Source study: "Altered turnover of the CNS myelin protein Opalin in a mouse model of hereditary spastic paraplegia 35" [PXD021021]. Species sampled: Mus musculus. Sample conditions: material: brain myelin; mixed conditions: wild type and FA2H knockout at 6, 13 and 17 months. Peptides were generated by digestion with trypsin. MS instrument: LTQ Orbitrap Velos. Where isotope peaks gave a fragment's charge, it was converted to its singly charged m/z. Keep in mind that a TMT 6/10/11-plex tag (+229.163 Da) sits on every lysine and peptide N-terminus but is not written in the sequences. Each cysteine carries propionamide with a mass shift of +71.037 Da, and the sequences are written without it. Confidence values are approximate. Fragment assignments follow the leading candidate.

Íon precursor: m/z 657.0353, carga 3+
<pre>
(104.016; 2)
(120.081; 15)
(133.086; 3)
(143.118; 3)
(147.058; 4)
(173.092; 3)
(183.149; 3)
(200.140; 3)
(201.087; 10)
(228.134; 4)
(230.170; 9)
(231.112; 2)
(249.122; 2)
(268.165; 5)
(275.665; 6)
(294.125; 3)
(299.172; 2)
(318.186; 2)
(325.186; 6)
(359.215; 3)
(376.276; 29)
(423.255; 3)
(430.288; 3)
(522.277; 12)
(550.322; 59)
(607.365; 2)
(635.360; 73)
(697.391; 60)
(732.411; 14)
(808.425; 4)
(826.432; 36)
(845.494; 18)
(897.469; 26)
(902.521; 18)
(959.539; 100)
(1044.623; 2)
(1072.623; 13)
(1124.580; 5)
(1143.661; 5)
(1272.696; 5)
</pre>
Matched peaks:
ion	m/z
y1 +K	376.276
y2 +C	550.322
y2²⁺	275.665
y3 +F	697.391
y4 +E	826.432
y5 +A	897.469
b1 +E	359.215
b2 +Y	522.277
b3 +L	635.360
b4 +P	732.411
b5 +I	845.494
b6 +G	902.521
b7 +G	959.539
b8 +L	1072.623
b9 +A	1143.661
b10 +E	1272.696
y4-H2O	808.425
a3	607.365
a8	1044.623
internal-AE-CO	173.092
internal-AE	201.087
internal-IGG	228.134
internal-PIG	268.165
internal-GGLA	299.172
internal-PIGG	325.186
imm. F	120.081
whole tag	230.170
Match: EYLPIGGLAEFCK
Reliability: confident
Modified residues: only the fixed ones | Formula: C86[13C]8H147N17[15N]2O24S | Theoretical neutral mass: 1968.0796 Da | Mass error: +2.3 ppm | Explained intensity: 93% | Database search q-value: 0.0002 | Protein: Aspartate aminotransferase, mitochondrial (Got2, P05202) | Protein positions: 95-107 | Species: Mus musculus